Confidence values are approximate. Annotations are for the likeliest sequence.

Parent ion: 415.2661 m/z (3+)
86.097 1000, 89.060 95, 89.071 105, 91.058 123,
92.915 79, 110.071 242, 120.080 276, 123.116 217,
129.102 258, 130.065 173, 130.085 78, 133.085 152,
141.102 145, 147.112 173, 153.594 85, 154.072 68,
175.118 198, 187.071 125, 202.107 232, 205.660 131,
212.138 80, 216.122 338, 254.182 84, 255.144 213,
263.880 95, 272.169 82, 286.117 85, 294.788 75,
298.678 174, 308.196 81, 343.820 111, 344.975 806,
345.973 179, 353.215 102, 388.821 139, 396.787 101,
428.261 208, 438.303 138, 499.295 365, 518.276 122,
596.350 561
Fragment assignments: 175.118 y(1), 272.169 y(2), 428.261 y(4), 499.295 y(5), 596.350 y(6), 298.678 y(6)^2, 438.303 b(4), 255.144 y(2)-NH3, 308.196 PPL internal, 86.097 imm(L/I)
Top hit: LKVPPLPAGVPR [99%]
Modified residues: none | Calculated mass: 1242.7812 Da | Protein: Chaperone protein DnaK (dnaK, A0A0K2GIK4)

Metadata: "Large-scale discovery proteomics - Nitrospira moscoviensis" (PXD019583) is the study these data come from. Species sampled: Nitrospira moscoviensis. Sample conditions: run type: fraction series; strain: M-1; genome: NZ_CP011801.1; material: cells; medium: NOB mineral salts medium with nitrite; setting: membrane bioreactor, steady state; extract: soluble protein fraction, high pH reversed-phase fractionated; fraction: high pH fraction 8. The proteins were cleaved with trypsin. Mass spectrometer: Q Exactive.